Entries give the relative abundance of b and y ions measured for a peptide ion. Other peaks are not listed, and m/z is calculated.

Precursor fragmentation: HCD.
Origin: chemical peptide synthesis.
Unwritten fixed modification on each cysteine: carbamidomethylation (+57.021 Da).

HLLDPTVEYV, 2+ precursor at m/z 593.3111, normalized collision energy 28
118.086 11 y1
251.150 7 b2
281.150 43 y2
339.184 2 b6²⁺
364.234 3 b3
388.719 6 b7²⁺
410.192 3 y3
453.240 5 b8²⁺
479.261 23 b4
576.314 2 b5
677.362 25 b6
707.361 2 y6
776.430 33 b7
905.473 100 b8
1068.536 11 b9

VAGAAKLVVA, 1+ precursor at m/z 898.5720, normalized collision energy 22
228.134 1 b3
299.171 2 b4
370.208 9 b5
498.303 13 b6
529.371 5 y5
600.408 3 y6
611.388 47 b7
710.456 100 b8
728.466 3 y8
809.524 89 b9

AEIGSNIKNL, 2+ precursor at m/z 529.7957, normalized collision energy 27
132.102 8 y1
201.087 100 b2
246.145 14 y2
314.171 12 b3
344.703 1 y6²⁺
371.193 5 b4
374.240 27 y3
429.756 48 y8²⁺
458.225 2 b5
464.248 3 b9²⁺
487.324 6 y4
494.277 2 y9²⁺
572.267 6 b6
601.367 9 y5
685.352 12 b7
688.399 19 y6
745.420 95 y7
813.446 6 b8
858.504 64 y8
927.489 10 b9
987.547 2 y9

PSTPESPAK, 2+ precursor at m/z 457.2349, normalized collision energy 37
147.113 28 y1
185.092 36 b2
218.150 14 y2
286.140 7 b3
314.669 30 y6²⁺
315.203 100 y3
365.193 2 y7²⁺
383.193 1 b4
402.235 64 y4
512.235 2 b5
531.277 11 y5
599.267 3 b6
628.330 93 y6
729.378 23 y7
816.410 38 y8

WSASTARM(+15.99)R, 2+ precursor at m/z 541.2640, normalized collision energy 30
175.119 100 y1
274.119 66 b2
404.708 21 y7²⁺
448.224 39 y8²⁺
650.340 13 y5
760.374 21 b7
808.409 21 y7
895.441 18 y8
907.409 18 b8

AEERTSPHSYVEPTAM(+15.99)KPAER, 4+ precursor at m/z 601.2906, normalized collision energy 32
175.119 9 y1
201.087 2 b2
236.629 6 y4²⁺
300.677 4 y5²⁺
337.659 3 b6²⁺
374.195 6 y6²⁺
375.199 4 y3
386.185 3 b7²⁺
409.713 4 y7²⁺
419.867 1 b11³⁺
454.715 23 b8²⁺
460.237 2 y8²⁺
472.251 100 y4
486.231 1 b4
498.231 22 b9²⁺
508.763 24 y9²⁺
544.600 1 y14³⁺
573.285 4 y10²⁺
579.762 15 b10²⁺
600.346 17 y5
622.819 5 y11²⁺
629.297 18 b11²⁺
674.310 16 b6
693.818 54 b12²⁺
704.350 7 y12²⁺
742.344 4 b13²⁺
743.348 2 b20³⁺
747.382 9 y6
747.867 15 y13²⁺
771.363 2 b7
792.868 9 b14²⁺
816.396 2 y14²⁺
818.419 6 y7
828.387 10 b15²⁺
901.904 4 b16²⁺
908.422 5 b8
908.438 5 y16²⁺
919.467 2 y8
995.454 1 b9
1016.519 9 y9
1145.562 2 y10
1158.517 2 b10
1257.586 3 b11
1386.628 6 b12

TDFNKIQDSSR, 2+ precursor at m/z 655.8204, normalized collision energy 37
175.119 54 y1
217.082 34 b2
262.151 6 y2
349.183 61 y3
364.150 11 b3
464.210 25 y4
474.249 5 y8²⁺
478.193 8 b4
547.783 9 y9²⁺
592.269 89 y5
605.297 6 y10²⁺
705.353 100 y6
719.372 6 b6
833.448 43 y7
947.490 36 y8
962.458 58 b8
1094.559 12 y9

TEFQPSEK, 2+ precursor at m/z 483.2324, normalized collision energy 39
147.113 10 y1
231.098 33 b2
276.155 7 y2
363.187 20 y3
378.166 1 b3
460.240 100 y4
588.299 2 y5
735.367 12 y6
864.410 2 y7